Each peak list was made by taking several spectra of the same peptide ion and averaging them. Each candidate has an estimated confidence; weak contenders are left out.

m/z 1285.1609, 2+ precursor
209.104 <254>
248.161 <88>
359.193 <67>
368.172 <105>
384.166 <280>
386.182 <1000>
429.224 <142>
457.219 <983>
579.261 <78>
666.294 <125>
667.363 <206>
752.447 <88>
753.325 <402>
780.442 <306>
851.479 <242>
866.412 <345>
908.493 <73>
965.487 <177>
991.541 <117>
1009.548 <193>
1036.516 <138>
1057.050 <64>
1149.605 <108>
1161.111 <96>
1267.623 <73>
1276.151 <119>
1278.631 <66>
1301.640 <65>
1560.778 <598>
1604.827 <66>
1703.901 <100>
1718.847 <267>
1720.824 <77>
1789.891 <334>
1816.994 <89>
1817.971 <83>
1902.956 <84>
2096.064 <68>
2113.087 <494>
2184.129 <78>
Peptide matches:
#1 TFHAPLIAGTPGQELAVISSSDETK: 99%
Calculated mass: 2568.3071 Da
Explained intensity: 94%
Protein: Uncharacterized oxidoreductase YdgJ (ydgJ, P77376)
Residues: 18-42
Residues whose order the peaks leave open: T1-F2, P5-L6, P11-Q13, S21-E23, T24-K25
Ions assigned:
- int HA, 209.104
- y2, 248.161
- y3-H2O, 359.193
- b3-H2O, 368.172
- b3, 386.182
- a4, 429.224
- b4, 457.219
- y5, 579.261
- y6, 666.294
- b6, 667.363
- a7, 752.447
- y7, 753.325
- b7, 780.442
- b8, 851.479
- y8, 866.412
- b9, 908.493
- y9, 965.487
- b10-H2O, 991.541
- b10, 1009.548
- y10, 1036.516
- y21^2+, 1057.050
- y11, 1149.605
- y23^2+, 1161.111
- precursor-H2O^2+, 1276.151
- y12, 1278.631
- y15, 1560.778
- b16, 1604.827
- b17, 1703.901
- y17, 1718.847
- y18, 1789.891
- b18, 1816.994
- b18 13C, 1817.971
- y19, 1902.956
- y21-NH3, 2096.064
- y21, 2113.087
- y22, 2184.129

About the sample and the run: The biological source of the sample is Escherichia coli. Fragmentation: HCD.